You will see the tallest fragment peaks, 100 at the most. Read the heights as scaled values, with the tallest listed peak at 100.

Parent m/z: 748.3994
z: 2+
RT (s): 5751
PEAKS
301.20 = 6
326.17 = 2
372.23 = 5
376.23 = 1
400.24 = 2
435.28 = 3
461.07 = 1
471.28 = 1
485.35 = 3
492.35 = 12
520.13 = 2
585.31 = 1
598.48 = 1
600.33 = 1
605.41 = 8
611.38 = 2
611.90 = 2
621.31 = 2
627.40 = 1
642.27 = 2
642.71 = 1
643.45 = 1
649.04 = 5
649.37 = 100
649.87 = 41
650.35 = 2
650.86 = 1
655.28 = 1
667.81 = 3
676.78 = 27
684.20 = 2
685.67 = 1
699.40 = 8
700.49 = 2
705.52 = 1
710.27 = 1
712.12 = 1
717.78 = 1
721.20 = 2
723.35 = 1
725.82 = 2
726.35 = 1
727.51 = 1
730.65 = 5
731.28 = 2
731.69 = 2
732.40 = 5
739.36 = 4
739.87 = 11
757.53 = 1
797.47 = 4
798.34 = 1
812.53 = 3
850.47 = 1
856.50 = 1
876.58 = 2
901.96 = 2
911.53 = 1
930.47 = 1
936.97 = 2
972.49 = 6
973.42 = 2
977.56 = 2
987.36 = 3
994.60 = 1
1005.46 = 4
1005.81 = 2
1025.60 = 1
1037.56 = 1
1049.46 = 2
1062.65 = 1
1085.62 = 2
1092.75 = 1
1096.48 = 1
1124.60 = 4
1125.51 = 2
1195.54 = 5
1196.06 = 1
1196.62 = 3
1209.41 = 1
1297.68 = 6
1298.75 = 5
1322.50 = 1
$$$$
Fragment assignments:
m/z 301.20: y3 +PGK
m/z 372.23: y4 +A
m/z 699.40: y7 +PMV
m/z 812.53: y8 +L
m/z 972.49: y9 +C(+57.02)
m/z 1085.62: y10 +I
m/z 1297.68: y12 +PD
m/z 649.37: y12^2+
m/z 797.47: b7
m/z 1124.60: b10 +PMV
m/z 1195.54: b11 +A
m/z 700.49: y7 isotope
m/z 798.34: b7 isotope
m/z 973.42: y9 isotope
m/z 1125.51: b10 isotope
m/z 1298.75: y12 isotope
Leading candidate: VVPDIC(+57.02)LPMVAPGK, probability 0.99
Elemental formula: C67H114N16O18S2; Monoisotopic mass: 1494.7938 Da; Intensity explained: 43%; Protein's organism: Prymnesium parvum; Observed mass: 1494.784 Da

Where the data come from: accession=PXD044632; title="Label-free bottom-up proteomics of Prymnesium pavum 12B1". Origin (species): Prymnesium parvum. Experimental condition: strain: 12B1; material: lyophilized cell pellet; extract: tryptic peptides (urea/SDS lysate). Proteins were subjected to digestion with trypsin. Tandem mass spectra were obtained on Orbitrap Fusion by means of CID fragmentation. Expect fragment mass errors of up to 0.5 m/z.